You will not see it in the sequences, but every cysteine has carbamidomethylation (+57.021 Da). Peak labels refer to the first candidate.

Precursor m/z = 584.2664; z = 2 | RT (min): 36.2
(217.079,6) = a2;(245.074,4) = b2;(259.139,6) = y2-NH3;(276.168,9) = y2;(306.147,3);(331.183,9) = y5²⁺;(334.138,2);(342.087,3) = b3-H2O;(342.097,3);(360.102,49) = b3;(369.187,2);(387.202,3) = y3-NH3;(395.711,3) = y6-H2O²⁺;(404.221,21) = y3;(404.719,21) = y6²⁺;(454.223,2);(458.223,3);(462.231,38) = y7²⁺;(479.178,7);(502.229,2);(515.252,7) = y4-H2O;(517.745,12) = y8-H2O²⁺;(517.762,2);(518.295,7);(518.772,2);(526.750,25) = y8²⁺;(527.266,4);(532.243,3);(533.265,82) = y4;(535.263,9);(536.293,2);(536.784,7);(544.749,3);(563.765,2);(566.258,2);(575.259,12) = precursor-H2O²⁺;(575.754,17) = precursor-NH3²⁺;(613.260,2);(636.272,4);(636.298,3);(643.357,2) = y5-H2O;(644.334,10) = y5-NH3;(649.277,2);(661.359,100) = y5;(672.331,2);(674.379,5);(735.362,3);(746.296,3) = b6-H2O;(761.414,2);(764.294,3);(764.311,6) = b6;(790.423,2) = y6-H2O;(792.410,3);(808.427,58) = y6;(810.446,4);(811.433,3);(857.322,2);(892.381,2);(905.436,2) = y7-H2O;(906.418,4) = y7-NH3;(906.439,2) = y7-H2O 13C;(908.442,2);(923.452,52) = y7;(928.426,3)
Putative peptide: DEDFKEQTR
How sure: almost certain
Theoretical neutral mass: 1166.5204 Da | Explained intensity: 84% | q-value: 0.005 | Observed mass: 1166.518 Da | Cleavage: one end was not made by the enzyme

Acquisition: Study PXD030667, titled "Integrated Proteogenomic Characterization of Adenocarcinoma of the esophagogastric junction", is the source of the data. The sample was sourced from Homo sapiens. For digestion, trypsin was used. Acquisition instrument: autoflex.